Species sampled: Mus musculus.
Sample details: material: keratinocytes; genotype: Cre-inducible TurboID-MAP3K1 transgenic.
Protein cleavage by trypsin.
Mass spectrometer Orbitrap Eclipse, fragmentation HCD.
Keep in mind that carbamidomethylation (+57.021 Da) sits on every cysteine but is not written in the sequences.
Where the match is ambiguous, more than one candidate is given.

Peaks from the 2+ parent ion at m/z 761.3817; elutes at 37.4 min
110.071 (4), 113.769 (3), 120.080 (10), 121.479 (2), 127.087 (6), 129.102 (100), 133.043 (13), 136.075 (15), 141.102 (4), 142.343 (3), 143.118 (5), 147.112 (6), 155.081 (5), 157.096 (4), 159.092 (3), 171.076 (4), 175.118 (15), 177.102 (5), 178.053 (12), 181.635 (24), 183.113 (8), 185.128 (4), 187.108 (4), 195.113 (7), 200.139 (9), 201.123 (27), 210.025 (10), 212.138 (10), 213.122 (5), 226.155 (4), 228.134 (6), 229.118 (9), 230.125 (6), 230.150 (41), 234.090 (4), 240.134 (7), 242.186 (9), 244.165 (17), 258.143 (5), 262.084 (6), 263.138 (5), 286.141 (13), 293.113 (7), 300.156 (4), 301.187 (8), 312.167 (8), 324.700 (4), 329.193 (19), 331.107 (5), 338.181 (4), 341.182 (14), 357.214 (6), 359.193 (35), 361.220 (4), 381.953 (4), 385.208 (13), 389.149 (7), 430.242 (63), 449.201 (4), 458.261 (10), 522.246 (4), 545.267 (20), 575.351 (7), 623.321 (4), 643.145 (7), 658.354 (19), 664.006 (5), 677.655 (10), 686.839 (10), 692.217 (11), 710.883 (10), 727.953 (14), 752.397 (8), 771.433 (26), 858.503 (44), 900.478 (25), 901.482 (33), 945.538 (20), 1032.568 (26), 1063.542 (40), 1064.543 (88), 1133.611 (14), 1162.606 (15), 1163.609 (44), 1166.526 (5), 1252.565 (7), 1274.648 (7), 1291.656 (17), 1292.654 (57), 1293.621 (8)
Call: DICTSSPSVTLSVR
Probability correct: 0.90
Modified residues: only the fixed ones | Precursor mass error: -1.1 ppm | Matched intensity: 15% | Bonds covered: 8 of 13 | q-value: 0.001 | From protein: Desmoglein-3 (Dsg3, O35902) | Position in protein: 501-514 | Species: Mus musculus | Measured neutral mass: 1520.749 Da | Order not fixed by the main ion series: D1-I2, P7-V9, T10-L11, S12-V13
Identified fragments:
immonium C(cam): 133.04
y1: 175.12
a2: 201.12
b2: 229.12
y3: 361.22
b3: 389.15
y5: 575.35
y8: 858.50
y9: 945.54
y10: 1032.57
y11: 1133.61
Probably co-isolated: TKEVYELLDTPGR [z=2] - b2 230.15, y3 329.19, b3 359.19, y4 430.24, b4 458.26, y5 545.27, y6 658.35, y7 771.43, y8 900.48, y9 1063.54, y10 1162.61, y11 1291.66